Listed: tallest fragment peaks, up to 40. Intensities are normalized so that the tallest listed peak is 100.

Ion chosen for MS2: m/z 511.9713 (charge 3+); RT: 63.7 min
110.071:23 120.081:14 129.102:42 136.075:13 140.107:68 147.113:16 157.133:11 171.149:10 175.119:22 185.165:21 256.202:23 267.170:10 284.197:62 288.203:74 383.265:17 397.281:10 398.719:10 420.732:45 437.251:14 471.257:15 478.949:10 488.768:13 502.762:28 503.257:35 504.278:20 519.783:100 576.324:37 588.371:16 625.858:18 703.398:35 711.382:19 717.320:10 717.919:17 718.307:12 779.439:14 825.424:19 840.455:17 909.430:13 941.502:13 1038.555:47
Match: VK(+56.03)VLPTHDASK(+56.03)VK (0.90)
Modified residues: propionylation on K2 and propionylation on K11; Error: -0.4 ppm; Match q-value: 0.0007; Protein: Filamin-A (FLNA, P21333); Position in protein: 1537-1549
What each peak is: 110.071 is immonium H, 129.102 is y1-H2O, 147.113 is y1, 256.202 is a2, 267.170 is b2-NH3, 284.197 is b2, 288.203 is b5-H2O++, 383.265 is b3, 397.281 is internal-K(+56.03)VL, 420.732 is y7++, 471.257 is y8++, 478.949 is y12+++, 519.783 is y9++, 576.324 is y10++, 588.371 is y5, 625.858 is y11++, 703.398 is y6, 717.919 is y12++, 840.455 is y7, 941.502 is y8, 1038.555 is y9

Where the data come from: The study's record names Escherichia coli and Homo sapiens. Conditions of this sample: strain: A549; material: cells; treatment: no fixation; dose: 1 mM labeling reagent; time: 30 min labeling; medium: Ham's F-12K with 10% FBS. Protease used: trypsin. Instrument used: Orbitrap Eclipse. Fragmentation used: HCD.